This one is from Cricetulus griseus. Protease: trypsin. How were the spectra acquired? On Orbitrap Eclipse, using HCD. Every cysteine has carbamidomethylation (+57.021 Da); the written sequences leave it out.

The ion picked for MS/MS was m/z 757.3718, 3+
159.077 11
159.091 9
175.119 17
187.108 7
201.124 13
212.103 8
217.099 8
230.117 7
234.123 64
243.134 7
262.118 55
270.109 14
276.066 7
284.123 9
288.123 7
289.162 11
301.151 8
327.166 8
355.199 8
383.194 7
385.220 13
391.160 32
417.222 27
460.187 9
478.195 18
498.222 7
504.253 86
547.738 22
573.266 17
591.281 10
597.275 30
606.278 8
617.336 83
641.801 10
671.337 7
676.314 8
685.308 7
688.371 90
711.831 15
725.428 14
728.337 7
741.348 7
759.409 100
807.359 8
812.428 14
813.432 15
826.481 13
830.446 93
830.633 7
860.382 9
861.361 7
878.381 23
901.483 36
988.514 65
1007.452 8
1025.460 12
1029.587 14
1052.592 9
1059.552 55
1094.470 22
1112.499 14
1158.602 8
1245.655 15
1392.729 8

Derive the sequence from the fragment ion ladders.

Precursor m/z 757.3718 at 3+ works out to 2269.094 Da neutral mass.

y ions: C-terminus first, starting mass water plus a proton (19.018):
y1 175.119: +156.101 = R
y2 289.162: +114.043 = N
y3 417.222: +128.060 = Q
y4 504.253: +87.031 = S
y5 617.336: +113.083 = L/I
y6 688.371: +71.035 = A
y7 759.409: +71.038 = A
y8 830.446: +71.037 = A
y9 901.483: +71.037 = A
y10 988.514: +87.031 = S
y11 1059.552: +71.038 = A
y13 1245.655: +186.103 = a mass that would fit S + V
y14 1392.729: +147.074 = F
Last y -> MH+ (whole peptide): 877.37 = residues not identified by this step

b fragments, read from the N-terminus, starting with one proton (1.007):
b2 262.118: +261.111 = a mass that would fit F + N
b3 391.160: +129.042 = E
b4 478.195: +87.035 = S
b5 591.281: +113.086 = L/I
b7 807.359: +216.078 = a mass that would fit D + T, or E + S
b8 878.381: +71.022 = A
b9 1025.460: +147.079 = F
b10 1112.499: +87.039 = S

Given the precursor mass, the b ion at 1112.499 and the y ion at 1059.552 break bonds that are 99.06 apart: V

The steps fix <gap 261.111>ESL<gap 216.078>AFSVASAAAALSQNR, where a mass stands for residues that they leave open. L is written for L/I.

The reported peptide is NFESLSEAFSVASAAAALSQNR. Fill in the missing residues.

Gap 261.111 -> NF (261.111)
Gap 216.078 -> SE (216.075)
Whole peptide: calculated 2269.097 Da, measured 2269.094.

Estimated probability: 99%
Annotation: 759.409 y7 | 830.446 y8 | 688.371 y6 | 504.253 y4 | 617.336 y5 | 988.514 y10 | 234.123 a2 | 262.118 b2 | 1059.552 y11 | 901.483 y9 | 391.160 b3 | 417.222 y3 | 878.381 b8 | 1094.470 b10-H2O | 478.195 b4 | 175.119 y1 | 573.266 b5-H2O | 1245.655 y13 | 813.432 y8-NH3 | 812.428 y8-H2O | 1112.499 b10 | 201.124 internal SL | 1025.460 b9 | 159.077 internal AS | 289.162 y2 | 591.281 b5 | 460.187 b4-H2O | 860.382 b8-H2O | 301.151 internal ASAA | 1007.452 b9-H2O | 1392.729 y14 | 807.359 b7 | 187.108 internal SV | 671.337 y6-NH3 | 861.361 b8-NH3
Probable second peptide in the scan: DGPLNM(ox)ILDDGGDLTNLIHTK, charge 3, m/z 756.70; its peaks: 270.109 b3 | 383.194 b4 | 385.220 y3 | 725.428 y6 | 826.481 y7